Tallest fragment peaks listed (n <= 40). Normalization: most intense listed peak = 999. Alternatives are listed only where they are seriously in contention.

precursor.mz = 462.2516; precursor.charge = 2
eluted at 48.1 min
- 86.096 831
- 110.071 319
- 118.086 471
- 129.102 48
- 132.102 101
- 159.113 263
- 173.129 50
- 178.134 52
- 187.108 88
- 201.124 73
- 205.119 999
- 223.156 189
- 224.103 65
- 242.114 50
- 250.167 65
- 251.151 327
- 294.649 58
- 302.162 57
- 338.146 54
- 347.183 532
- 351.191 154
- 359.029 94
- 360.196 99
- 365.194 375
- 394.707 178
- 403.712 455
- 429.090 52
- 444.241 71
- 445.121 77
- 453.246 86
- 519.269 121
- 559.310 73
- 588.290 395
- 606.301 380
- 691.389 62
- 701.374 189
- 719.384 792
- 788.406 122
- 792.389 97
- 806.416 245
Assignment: HLNPGSISV 99%
Modified residues: none; Chemical formula: C40H66N12O13; Calculated mass: 922.4872 Da; Error: +1.5 ppm; Matched intensity: 88%; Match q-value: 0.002; Source protein: Ewing's tumor-associated antigen 1 (ETAA1, Q9NY74); Location: 694-702; Taxon: Homo sapiens; Residues whose order the peaks leave open: H1-L2, P4-G5
Ions assigned: 118.086 -> y1, 205.119 -> y2, 559.310 -> y6, 251.151 -> b2, 365.194 -> b3, 519.269 -> b5, 606.301 -> b6, 719.384 -> b7, 360.196 -> b7++, 806.416 -> b8, 403.712 -> b8++, 187.108 -> y2-H2O, 347.183 -> b3-H2O, 588.290 -> b6-H2O, 294.649 -> b6-H2O++, 701.374 -> b7-H2O, 351.191 -> b7-H2O++, 788.406 -> b8-H2O, 394.707 -> b8-H2O++, 223.156 -> a2, 691.389 -> a7, 453.246 -> precursor-H2O++, 173.129 -> SI-CO internal, 201.124 -> SI internal, 224.103 -> PGS-H2O internal, 242.114 -> PGS internal, 86.096 -> immonium L/I, 110.071 -> immonium H

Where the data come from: Biological source: Homo sapiens. Recorded for this sample: run type: fraction series; strain: SK-N-MC expressing HLA-A*02:01; material: cells; health: Ewing sarcoma; treatment: interferon gamma; dose: 100 IU/mL; time: 24 h; extract: HLA class I peptides (bb7.2 immunoprecipitation); fraction: 6. Sample preparation did not include digestion with a protease. Acquired on Orbitrap Fusion with HCD.